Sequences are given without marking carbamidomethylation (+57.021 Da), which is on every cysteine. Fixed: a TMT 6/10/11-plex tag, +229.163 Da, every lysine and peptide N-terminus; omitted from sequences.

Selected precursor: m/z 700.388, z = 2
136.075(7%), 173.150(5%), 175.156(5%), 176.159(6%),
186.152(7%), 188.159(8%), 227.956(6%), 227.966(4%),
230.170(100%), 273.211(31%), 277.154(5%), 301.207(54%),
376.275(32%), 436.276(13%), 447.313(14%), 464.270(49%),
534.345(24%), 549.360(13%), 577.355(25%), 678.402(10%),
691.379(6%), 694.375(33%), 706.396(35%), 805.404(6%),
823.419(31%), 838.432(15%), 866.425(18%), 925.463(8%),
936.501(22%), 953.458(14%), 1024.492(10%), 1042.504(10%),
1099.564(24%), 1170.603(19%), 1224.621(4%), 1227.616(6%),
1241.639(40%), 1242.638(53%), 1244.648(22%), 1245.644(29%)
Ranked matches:
1. AYLECSAK: very high
Modifications: only the fixed ones
Elemental formula: C56[13C]8H104N12[15N]2O18S
Monoisotopic mass: 1398.7583 Da
Organism: Drosophila melanogaster
Observed mass: 1398.761 Da
Residues the ladder does not order: none
Fragment ions: y1 (376.275); y2 (447.313); y3 (534.345); y4 (694.375); y5 (823.419); y6 (936.501); y7 (1099.564); b1 (301.207); b2 (464.270); b3 (577.355); b4 (706.396); b5 (866.425); b6 (953.458); b7 (1024.492); y5-H2O (805.404); a1 (273.211); a2 (436.276); a3 (549.360); a4 (678.402); a5 (838.432); a6 (925.463); parent-H2O++ (691.379); YL internal (277.154); imm. Y (136.075); intact tag (230.170)

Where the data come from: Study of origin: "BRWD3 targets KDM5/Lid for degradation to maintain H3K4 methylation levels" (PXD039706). The sample under study is from Drosophila melanogaster. Digest: trypsin. Measured on Orbitrap Fusion (HCD).